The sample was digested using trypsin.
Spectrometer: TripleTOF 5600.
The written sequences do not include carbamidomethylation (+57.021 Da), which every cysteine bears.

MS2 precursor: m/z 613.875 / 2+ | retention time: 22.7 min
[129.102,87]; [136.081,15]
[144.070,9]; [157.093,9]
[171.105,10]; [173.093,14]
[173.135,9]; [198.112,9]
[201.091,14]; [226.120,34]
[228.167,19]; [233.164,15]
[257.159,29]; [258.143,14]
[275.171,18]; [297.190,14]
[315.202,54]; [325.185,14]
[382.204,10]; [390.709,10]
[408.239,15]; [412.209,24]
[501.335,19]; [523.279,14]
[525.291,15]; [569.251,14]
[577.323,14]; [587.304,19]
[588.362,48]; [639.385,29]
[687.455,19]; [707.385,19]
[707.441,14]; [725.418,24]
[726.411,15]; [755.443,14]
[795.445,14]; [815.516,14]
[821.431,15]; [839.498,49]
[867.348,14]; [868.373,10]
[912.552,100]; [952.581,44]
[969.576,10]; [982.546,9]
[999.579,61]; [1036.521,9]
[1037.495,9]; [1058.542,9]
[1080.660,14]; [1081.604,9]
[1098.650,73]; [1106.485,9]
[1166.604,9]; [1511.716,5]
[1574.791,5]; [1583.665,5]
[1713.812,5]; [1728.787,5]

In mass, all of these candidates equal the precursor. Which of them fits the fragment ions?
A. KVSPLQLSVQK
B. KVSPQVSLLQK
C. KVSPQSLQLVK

Candidate B. Counting the matched b and y ions gives 8 for A, 12 for B and 6 for C.

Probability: 99%
Fragment assignments:
275.171 → y(2)
501.335 → y(4)
588.362 → y(5)
912.552 → y(8)
999.579 → y(9)
1098.650 → y(10)
228.167 → b(2)
315.202 → b(3)
639.385 → b(6)
726.411 → b(7)
839.498 → b(8)
952.581 → b(9)
129.102 → y(1)-H2O
257.159 → y(2)-H2O
258.143 → y(2)-NH3
982.546 → y(9)-NH3
297.190 → b(3)-H2O
523.279 → b(5)-NH3
226.120 → int PQ
325.185 → int PQV